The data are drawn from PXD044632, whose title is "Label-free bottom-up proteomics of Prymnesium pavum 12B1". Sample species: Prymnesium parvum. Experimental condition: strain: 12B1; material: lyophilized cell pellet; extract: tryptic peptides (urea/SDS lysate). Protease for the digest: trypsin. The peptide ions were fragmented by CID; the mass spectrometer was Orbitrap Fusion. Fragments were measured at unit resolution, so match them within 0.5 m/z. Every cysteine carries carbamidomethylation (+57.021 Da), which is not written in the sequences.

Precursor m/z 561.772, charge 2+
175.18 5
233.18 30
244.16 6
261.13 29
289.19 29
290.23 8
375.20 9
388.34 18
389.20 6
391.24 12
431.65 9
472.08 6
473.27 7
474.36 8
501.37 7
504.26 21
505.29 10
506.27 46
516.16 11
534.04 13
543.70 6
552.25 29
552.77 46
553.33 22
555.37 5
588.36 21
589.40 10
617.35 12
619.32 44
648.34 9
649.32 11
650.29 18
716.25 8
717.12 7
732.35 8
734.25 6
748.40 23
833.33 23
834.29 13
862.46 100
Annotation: y1 at 175.18, a2 at 233.18, b2-NH3 at 244.16, b2 at 261.13, b3 at 375.20, y3 at 391.24, y7^2 at 431.65, b4 at 504.26, y4 at 506.27, prec-H2O^2 at 552.77, b5 at 617.35, y5 at 619.32, b6 at 732.35, y6 at 748.40, b7 at 833.33, b7 13C at 834.29, y7 at 862.46
Top hit: LFNEIDTDR, probability 0.99
Modifications: none
Chemical formula: C48H75N13O18
Bond coverage: 7 of 8
Protein match: Calmodulin (AB1Y20_019248, A0AB34JUG6)
Protein's organism: Prymnesium parvum
Measured neutral mass: 1121.529 Da
Order not shown by the fragments: L1-F2